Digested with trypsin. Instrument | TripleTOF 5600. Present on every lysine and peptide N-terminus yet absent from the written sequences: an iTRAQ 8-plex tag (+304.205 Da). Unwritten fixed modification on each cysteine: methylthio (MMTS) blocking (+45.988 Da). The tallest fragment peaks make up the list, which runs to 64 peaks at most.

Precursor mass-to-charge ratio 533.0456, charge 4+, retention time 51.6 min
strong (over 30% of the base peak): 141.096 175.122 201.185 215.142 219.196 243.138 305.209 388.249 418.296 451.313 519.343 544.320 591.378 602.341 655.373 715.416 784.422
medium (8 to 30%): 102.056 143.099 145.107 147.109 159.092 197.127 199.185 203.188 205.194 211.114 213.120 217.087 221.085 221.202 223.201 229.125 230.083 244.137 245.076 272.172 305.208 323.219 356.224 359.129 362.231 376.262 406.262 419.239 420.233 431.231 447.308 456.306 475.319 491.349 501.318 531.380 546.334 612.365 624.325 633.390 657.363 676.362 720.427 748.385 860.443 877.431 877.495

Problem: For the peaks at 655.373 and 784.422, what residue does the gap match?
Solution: Gap: 129.049 | Match: glutamate (E) | Residue mass: 129.043

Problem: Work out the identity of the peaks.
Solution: 451.313 (y_1), 655.373 (y_3), 519.343 (b_2), 591.378 (y_3-CH4SO), 784.422 (y_4), 406.262 (b_1), 102.056 (immonium E), 633.390 (b_3), 491.349 (a_2), 860.443 (b_5-NH3)

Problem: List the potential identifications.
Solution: TLNDELEIIEGM[Oxidation]K [0.99]

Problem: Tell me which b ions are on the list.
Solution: b1, b2 and b3.

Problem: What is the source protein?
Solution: 60 kDa heat shock protein, mitochondrial (HSPD1, P10809), residues 206 to 218.